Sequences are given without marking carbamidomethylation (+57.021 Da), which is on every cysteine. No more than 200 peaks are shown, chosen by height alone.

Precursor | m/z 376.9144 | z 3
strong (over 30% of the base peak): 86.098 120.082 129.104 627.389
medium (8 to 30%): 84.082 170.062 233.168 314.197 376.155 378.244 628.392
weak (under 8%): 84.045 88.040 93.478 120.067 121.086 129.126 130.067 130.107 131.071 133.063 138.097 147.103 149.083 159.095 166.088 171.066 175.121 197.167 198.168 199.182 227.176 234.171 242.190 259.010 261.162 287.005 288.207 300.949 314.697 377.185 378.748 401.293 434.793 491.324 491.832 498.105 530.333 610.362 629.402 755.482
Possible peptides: {"FLLKPELLR": 0.99}
Modifications: none
Monoisotopic mass: 1127.7067 Da
Share of listed intensity explained: 63%
Cleavages seen: 8 of 8
Measured neutral mass: 1127.721 Da
Termini: one end was not made by the enzyme
Annotation:
84.045 → E-H2O immonium
84.082 → K-NH3 immonium
86.098 → L/I immonium
120.082 → F immonium
121.086 → F immonium 13C
175.121 → y1
199.182 → LL-CO internal
227.176 → LL internal
233.168 → a2
234.171 → a2 13C
242.190 → LK internal
261.162 → b2
288.207 → y2
314.197 → y5(2+)
314.697 → y5(2+) 13C
401.293 → y3
434.793 → y7(2+)
491.324 → y8(2+)
530.333 → y4
610.362 → y5-NH3
627.389 → y5
628.392 → y5 13C
755.482 → y6

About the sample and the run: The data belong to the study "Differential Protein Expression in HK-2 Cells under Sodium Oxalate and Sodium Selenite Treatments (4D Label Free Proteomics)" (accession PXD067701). The sample was taken from Homo sapiens. Conditions of this sample: strain: HK-2; material: cells; treatment: sodium oxalate. Peptides were produced with trypsin as the protease. Fragmentation by HCD; spectra measured on Q Exactive.